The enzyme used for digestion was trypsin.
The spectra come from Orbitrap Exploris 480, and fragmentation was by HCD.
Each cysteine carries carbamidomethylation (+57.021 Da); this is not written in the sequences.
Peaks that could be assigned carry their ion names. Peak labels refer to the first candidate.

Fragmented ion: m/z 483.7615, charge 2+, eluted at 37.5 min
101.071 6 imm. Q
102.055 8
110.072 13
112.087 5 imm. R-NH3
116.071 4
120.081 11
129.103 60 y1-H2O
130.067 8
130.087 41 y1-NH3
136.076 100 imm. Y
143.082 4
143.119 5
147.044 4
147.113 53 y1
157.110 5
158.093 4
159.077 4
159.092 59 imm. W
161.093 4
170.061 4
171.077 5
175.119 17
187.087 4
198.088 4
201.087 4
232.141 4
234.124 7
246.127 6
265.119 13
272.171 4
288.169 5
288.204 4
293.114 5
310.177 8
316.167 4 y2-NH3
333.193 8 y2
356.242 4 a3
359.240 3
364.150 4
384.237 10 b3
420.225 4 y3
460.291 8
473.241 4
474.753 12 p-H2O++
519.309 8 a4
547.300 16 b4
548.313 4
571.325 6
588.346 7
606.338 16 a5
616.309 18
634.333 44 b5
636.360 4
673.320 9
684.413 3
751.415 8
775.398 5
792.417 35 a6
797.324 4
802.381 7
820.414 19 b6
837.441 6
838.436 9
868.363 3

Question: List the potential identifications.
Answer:
#1 RQVYSWK 98%

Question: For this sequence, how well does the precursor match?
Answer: Calculated m/z: 483.7614; error: +0.2 ppm.

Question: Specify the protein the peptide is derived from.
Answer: Apolipoprotein D (692624, A0A8R2GCQ3), residues 2650 to 2656.

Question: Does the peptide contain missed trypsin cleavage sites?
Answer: 1 altogether: after R1.

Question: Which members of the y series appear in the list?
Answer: y1, y2 and y3.